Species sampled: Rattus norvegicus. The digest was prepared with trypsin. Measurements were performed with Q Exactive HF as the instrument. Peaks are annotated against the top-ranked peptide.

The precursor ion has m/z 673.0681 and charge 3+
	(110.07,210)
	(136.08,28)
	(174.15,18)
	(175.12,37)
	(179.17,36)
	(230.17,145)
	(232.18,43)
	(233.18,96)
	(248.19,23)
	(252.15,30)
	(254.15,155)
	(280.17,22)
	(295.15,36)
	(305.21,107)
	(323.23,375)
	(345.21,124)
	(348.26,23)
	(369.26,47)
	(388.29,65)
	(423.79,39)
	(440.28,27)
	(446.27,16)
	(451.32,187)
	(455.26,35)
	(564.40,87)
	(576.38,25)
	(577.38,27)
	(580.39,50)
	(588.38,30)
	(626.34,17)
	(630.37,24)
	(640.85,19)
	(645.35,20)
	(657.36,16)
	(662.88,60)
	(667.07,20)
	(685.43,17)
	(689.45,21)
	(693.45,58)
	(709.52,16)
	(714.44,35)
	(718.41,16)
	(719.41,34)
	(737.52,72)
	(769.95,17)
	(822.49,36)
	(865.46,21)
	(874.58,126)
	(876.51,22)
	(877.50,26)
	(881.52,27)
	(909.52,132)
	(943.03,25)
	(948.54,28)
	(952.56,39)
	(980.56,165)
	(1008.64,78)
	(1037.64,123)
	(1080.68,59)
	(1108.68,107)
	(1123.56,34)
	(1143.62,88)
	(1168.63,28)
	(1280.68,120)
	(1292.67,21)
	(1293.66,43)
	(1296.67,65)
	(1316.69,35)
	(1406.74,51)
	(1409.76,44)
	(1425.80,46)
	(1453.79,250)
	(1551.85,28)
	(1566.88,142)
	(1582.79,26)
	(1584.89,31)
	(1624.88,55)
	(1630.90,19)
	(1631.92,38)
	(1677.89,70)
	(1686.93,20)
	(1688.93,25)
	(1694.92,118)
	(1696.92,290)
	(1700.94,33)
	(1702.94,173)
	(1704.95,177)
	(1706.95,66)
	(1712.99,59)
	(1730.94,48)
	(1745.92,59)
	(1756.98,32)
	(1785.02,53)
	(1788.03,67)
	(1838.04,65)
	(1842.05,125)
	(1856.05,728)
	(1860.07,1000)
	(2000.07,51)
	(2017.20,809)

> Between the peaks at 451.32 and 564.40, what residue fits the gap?
Gap: 113.08 | Match: leucine or isoleucine (L/I) | Residue mass: 113.08

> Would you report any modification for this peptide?
Yep: a TMTpro tag on the N-terminus, a TMTpro tag on K1 and a TMTpro tag on K9.

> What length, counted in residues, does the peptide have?
Residue count: 9.

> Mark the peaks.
[(451.32, "y1"), (564.40, "y2"), (693.45, "y3"), (822.49, "y4"), (909.52, "y5"), (980.56, "y6"), (1143.62, "y7"), (1280.68, "y8"), (640.85, "y8^2+"), (737.52, "b1"), (369.26, "b1^2+"), (874.58, "b2"), (1037.64, "b3"), (1108.68, "b4"), (662.88, "b6^2+"), (1453.79, "b7"), (1566.88, "b8"), (709.52, "a1"), (1080.68, "a4"), (1425.80, "a7"), (667.07, "precursor-18^3+"), (2017.20, "precursor"), (110.07, "imm(H)"), (136.08, "imm(Y)"), (305.21, "tag ion")]

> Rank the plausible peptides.
1. (tmtpro)-K(tmtpro)HYASEEIK(tmtpro) [0.99]

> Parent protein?
Spectrin beta chain (Sptbn1, A6JQC5), residues 1981 to 1989 (not unique: other genes encoding it, 1).